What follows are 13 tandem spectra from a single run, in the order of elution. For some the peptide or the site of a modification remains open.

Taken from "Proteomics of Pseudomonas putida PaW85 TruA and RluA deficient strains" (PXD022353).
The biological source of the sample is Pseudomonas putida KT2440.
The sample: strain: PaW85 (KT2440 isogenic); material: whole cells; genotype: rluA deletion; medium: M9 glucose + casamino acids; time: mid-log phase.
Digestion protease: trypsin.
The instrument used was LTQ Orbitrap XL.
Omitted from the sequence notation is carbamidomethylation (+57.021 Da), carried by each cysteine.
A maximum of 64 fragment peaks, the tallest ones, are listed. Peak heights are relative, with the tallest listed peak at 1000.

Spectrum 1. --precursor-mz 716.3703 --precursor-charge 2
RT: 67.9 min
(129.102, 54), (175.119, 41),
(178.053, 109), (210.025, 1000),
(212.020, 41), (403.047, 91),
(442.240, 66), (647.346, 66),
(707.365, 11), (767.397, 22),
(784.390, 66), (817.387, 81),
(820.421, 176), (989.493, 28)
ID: GRIDNLDVSSQAR via the M+1 peak
Probability: 85%
Other contenders: other, probability 15%
PTMs: none
Elemental formula: C57H99N21O22
Calculated mass: 1429.7274 Da
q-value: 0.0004
Ions assigned:
175.12,y1
647.35,y6
989.49,y9
442.24,b4
784.39,b7

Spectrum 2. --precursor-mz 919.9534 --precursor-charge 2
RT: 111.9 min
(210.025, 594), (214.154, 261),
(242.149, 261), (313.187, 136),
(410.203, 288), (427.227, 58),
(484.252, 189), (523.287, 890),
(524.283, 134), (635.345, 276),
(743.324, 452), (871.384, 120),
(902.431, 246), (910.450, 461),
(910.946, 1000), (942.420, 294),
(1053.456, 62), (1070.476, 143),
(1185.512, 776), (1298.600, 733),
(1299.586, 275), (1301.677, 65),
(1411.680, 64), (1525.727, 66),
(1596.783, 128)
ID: QLANLLDQAQGSDEHAK via the M+1 peak
Probability: 95%
PTMs: none
Elemental formula: C76H124N24O29
Calculated mass: 1836.8966 Da
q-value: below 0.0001
Ions assigned:
484.25,y4
743.32,y7
871.38,y8
942.42,y9
1070.48,y10
1185.51,y11
1298.60,y12
1411.68,y13
1525.73,y14
1596.78,y15
242.15,b2
313.19,b3
427.23,b4
1053.46,y10-17
410.20,b4-17
523.29,b5-17
214.15,a2
910.45,precursor-18(2+)
910.95,precursor-17(2+)

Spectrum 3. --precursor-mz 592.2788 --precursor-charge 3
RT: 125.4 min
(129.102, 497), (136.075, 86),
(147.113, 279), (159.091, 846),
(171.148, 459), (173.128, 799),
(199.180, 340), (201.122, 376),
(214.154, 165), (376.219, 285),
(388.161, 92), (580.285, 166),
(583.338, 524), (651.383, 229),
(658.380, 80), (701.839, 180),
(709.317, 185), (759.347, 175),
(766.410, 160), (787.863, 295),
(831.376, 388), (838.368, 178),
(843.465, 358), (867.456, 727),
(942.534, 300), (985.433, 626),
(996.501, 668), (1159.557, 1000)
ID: LSGN[+0.9840]GWYETDFKTGAK
Probability: 99%
PTMs: deamidation on N4
Elemental formula: C80H115N19O27
Calculated mass: 1773.8210 Da
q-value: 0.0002
Ions assigned:
147.11,y1
376.22,y4
651.38,y6
766.41,y7
867.46,y8
996.50,y9
1159.56,y10
580.29,y10(2+)
701.84,y12(2+)
759.35,y13(2+)
787.86,y14(2+)
831.38,y15(2+)
201.12,b2
129.10,y1-18
173.13,a2
136.08,immonium Y
159.09,immonium W

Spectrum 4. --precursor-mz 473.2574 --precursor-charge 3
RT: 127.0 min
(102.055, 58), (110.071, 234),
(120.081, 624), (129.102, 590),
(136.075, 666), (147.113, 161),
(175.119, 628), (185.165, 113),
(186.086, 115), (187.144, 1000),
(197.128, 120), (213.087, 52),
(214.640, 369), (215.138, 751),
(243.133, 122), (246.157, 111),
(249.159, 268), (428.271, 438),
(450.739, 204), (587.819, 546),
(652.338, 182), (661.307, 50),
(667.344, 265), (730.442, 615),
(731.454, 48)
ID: LEGQLSVFDPRR via the M+1 peak
Probability: 75%
Other contenders: other, probability 25%
Ions assigned:
175.12,y1
428.27,y3
214.64,y3(2+)
587.82,y10(2+)
652.34,y11(2+)
243.13,b2
215.14,a2
186.09,GQ internal
213.09,DP internal
102.06,immonium E
120.08,immonium F

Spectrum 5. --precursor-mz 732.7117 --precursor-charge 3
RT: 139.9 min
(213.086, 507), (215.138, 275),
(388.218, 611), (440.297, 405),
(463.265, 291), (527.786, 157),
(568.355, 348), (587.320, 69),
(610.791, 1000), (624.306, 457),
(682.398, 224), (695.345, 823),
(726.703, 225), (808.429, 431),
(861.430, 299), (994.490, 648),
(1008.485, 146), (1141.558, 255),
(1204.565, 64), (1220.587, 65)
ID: RLAVQNKDEFGELATSFNR via the M+1 peak
Probability: 99%
PTMs: none
Elemental formula: C95H151N29O31
Calculated mass: 2194.1131 Da
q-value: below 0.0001
Ions assigned:
624.31,y5
695.35,y6
808.43,y7
994.49,y9
1141.56,y10
440.30,b4
568.36,b5
682.40,b6
463.27,b8(2+)
527.79,b9(2+)
726.70,precursor-17(3+)

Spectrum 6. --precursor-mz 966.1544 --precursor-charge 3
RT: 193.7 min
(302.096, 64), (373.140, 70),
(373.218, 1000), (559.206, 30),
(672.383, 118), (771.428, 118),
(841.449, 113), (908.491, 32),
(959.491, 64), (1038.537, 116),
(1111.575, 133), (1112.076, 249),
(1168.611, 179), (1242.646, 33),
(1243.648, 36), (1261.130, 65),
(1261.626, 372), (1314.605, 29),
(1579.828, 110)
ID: DGEAWLFGSHITPLTTASTHVIADPTR via the M+3 peak
Probability: 90%
PTMs: none
Elemental formula: C129H197N35O41
Calculated mass: 2892.4406 Da
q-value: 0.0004
Ions assigned:
373.22,y3
771.43,y7
908.49,y8
1579.83,y15
1111.58,y21(2+)
302.10,b3
373.14,b4
559.21,b5
1314.61,b12
1261.13,b24(2+)
959.49,precursor-17(3+)
1112.08,y21(2+) M+1
1261.63,b24(2+) M+1

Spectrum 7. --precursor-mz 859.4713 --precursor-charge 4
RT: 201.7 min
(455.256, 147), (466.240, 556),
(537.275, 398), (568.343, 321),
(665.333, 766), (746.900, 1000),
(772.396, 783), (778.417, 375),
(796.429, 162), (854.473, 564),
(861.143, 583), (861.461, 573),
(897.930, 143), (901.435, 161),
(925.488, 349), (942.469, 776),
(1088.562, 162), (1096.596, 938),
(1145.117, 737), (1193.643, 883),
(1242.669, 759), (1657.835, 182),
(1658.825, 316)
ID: AQAALLGQTPPPPPPVIKPAATTQYFLQAGSFR via the M+1 peak
Probability: 90%
PTMs: none
Elemental formula: C160H249N41O43
Calculated mass: 3432.8558 Da
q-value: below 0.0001
Ions assigned:
466.24,y4
537.28,y5
665.33,y6
778.42,y7
925.49,y8
1088.56,y9
1657.84,y15
1096.60,y20(2+)
1145.12,y21(2+)
1193.64,y22(2+)
455.26,b5
568.34,b6
854.47,b9
1242.67,b13
1658.83,y15 M+1

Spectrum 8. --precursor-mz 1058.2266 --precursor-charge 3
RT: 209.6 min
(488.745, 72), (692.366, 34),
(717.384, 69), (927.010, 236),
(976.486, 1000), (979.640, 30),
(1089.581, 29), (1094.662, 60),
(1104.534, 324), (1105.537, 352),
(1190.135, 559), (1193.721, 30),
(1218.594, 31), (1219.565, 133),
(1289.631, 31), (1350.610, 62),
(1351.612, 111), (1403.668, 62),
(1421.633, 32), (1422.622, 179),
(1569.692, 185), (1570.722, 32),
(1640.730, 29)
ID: LRVLGVDLIDVSSGGTSVNAEIPTGPGYQTR via the M+1 peak
Probability: 90%
PTMs: none
Elemental formula: C137H227N39O47
Calculated mass: 3170.6572 Da
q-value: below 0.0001
Ions assigned:
976.49,y9
488.75,y9(2+)
1089.58,y10
1218.59,y11
1289.63,y12
1403.67,y13
979.64,b9
1094.66,b10
1193.72,b11

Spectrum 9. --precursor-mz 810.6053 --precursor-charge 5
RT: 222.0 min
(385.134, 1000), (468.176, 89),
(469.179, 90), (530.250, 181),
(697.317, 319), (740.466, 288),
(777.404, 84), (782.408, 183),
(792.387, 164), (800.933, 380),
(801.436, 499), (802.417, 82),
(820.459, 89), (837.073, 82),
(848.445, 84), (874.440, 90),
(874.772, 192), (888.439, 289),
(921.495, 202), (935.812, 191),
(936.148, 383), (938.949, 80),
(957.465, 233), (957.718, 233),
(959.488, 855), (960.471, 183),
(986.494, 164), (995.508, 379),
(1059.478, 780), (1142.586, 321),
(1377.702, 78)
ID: AEIKDVCAGDIAALIGMKDVTTGDTLCDMDKPIILER via the M+1 peak
Probability: 90%
PTMs: only the fixed ones
Elemental formula: C171H291N45O59S4
Calculated mass: 4047.0037 Da
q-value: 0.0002
Ions assigned:
740.47,y6
802.42,y13(2+)
888.44,y15(2+)
938.95,y16(2+)
874.44,y23(3+)
935.81,y25(3+)
959.49,y26(3+)
1059.48,b10
530.25,b10(2+)
986.49,b19(2+)
777.40,b23(3+)
874.77,y23(3+) M+1
936.15,y25(3+) M+1

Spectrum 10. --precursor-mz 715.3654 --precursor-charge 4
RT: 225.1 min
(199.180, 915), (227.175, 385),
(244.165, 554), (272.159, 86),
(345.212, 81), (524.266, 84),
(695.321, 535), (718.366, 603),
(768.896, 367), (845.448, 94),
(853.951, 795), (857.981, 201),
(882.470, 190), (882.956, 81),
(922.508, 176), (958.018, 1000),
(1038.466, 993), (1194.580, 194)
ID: HCLLNGLDDIGLTLQDSDAIKAFEAK via the M+1 peak
Probability: 90%
PTMs: only the fixed ones
Elemental formula: C124H201N33O42S
Calculated mass: 2856.4328 Da
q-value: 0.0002
Ions assigned:
1194.58,y11
718.37,y13(2+)
768.90,y14(2+)
853.95,y16(2+)
524.27,b4
695.32,b6
1038.47,b9
845.45,y16-17(2+)
199.18,LL-28 internal
227.18,LL internal
272.16,GLT internal

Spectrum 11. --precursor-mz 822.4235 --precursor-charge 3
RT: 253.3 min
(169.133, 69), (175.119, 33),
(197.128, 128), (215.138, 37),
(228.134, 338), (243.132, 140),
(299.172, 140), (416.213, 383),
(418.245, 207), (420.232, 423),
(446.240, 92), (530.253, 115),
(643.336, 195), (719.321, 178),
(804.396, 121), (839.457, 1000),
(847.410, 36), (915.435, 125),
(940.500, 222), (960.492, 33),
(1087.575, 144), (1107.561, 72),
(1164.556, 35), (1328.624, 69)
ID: AGVAFPTYLEDLTFTPVINPN[+0.9840]GK
Probability: 85%
Other contenders: other, probability 15%
PTMs: deamidation on N21
Elemental formula: C115H173N25O35
Calculated mass: 2464.2526 Da
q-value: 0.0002
Ions assigned:
416.21,y4
530.25,y5
643.34,y6
839.46,y8
420.23,y8(2+)
940.50,y9
1087.58,y10
228.13,b3
299.17,b4
446.24,b5
1164.56,b11
418.25,a5
169.13,PV-28 internal
197.13,PV internal
215.14,LT internal
243.13,LE internal
719.32,PTYLED internal

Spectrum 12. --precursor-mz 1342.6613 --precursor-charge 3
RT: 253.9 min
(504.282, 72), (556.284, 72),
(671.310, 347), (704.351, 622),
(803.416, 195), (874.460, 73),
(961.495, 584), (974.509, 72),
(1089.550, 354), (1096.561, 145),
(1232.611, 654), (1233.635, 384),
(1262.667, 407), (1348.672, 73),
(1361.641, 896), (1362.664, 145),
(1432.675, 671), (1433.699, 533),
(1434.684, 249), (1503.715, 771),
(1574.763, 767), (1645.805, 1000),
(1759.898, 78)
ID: KAGSSLESITSTVSSIQSM[+15.9949]NQQIAAAAEQQSAVAEEISR via the M+2 peak
Probability: 40%
Other contenders: KAGSSLESITSTVSSIQSM[+15.9949]N[+0.9840]QQIAAAAEQQSAVAEEISR via the M+1 peak, probability 10%; other, probability 50%
Ions assigned (first sequence):
504.28,y4
704.35,y6
803.42,y7
874.46,y8
961.50,y9
1089.55,y10
974.51,b10
1348.67,b14

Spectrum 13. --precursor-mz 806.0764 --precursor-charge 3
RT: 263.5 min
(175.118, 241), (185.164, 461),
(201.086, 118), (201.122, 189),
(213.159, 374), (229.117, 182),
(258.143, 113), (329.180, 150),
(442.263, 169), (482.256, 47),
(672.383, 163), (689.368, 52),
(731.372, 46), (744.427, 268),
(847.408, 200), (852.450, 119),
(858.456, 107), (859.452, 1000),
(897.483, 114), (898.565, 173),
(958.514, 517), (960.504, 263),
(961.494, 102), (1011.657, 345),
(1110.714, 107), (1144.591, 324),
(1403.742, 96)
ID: VERIEPQGYGVQLVFSDGHER via the M+1 peak
Probability: 55%
Other contenders: FVLPCANAARRAQVEQMLEGR, probability 10%; other, probability 35%
Ions assigned (first sequence):
175.12,y1
229.12,b2
852.45,b7
858.46,b15(2+)
201.12,a2